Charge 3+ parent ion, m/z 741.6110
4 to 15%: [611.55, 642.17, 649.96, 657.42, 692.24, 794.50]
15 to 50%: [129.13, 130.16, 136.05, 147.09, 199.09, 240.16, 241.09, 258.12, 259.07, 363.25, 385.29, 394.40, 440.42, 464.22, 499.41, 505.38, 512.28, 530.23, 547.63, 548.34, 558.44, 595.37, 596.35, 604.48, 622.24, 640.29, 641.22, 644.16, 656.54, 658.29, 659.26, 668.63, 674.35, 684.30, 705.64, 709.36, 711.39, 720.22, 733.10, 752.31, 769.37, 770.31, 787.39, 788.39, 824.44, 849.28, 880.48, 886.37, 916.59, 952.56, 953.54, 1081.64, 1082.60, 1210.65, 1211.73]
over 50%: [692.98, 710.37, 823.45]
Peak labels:
129.13 y1-H2O
147.09 y1
199.09 b2-H2O
363.25 y3
464.22 y4
530.23 b5-H3PO4
595.37 y5
596.35 y5 iso1
658.29 b6-H3PO4
709.36 precursor-H3PO4^3
710.37 y6
711.39 y6 iso1
787.39 b7-H3PO4
788.39 b7-H3PO4 iso1
823.45 y7
880.48 b14^2
952.56 y8
1081.64 y9
1210.65 y10
1211.73 y10 iso1
Likeliest peptide: ESES(+79.97)DQEQEEEIDMTSEK [55%] or ES(+79.97)ESDQEQEEEIDMTSEK [45%]
Protein match: Ankyrin-2 (ANK2, Q01484)
Residues: 1458-1475
Measured neutral mass: 2221.811 Da

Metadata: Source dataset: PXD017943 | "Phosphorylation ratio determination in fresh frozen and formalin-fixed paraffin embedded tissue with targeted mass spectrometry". The specimen is from Homo sapiens. Conditions of this sample: material: formalin-fixed paraffin-embedded brain tissue; clinical group: glioblastoma multiforme. The instrument used was Orbitrap Fusion Lumos. Fragment m/z values are accurate only to about 0.5.